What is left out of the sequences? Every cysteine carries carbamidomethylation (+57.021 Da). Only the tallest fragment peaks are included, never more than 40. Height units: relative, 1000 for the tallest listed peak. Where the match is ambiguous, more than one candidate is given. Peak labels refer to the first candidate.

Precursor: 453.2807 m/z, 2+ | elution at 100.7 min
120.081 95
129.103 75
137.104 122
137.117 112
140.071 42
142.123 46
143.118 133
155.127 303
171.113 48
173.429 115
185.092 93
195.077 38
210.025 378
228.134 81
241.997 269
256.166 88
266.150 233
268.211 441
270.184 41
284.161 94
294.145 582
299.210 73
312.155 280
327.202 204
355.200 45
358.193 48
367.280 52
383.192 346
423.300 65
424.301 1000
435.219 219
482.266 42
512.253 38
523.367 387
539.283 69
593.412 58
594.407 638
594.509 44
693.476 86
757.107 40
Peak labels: 155.127 y(1); 268.211 y(2); 367.280 y(3); 424.301 y(4); 523.367 y(5); 171.113 b(2); 383.192 b(4); 482.266 b(5); 539.283 b(6); 137.117 y(1)-H2O; 143.118 a(2); 355.200 a(4); 256.166 int VGV; 270.184 int GVL; 312.155 int DPV
Peptide candidates:
* VADPVGVLK(+8.01) (prob. 98%)
Modified residues: a heavy SILAC label on K9; Molecular formula: C35[13C]6H72N8[15N]2O12; Matched intensity: 47%; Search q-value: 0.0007; Precursor neutral mass: 904.547 Da

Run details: Cleaved with trypsin. Acquisition details: instrument Orbitrap Fusion, fragmentation HCD.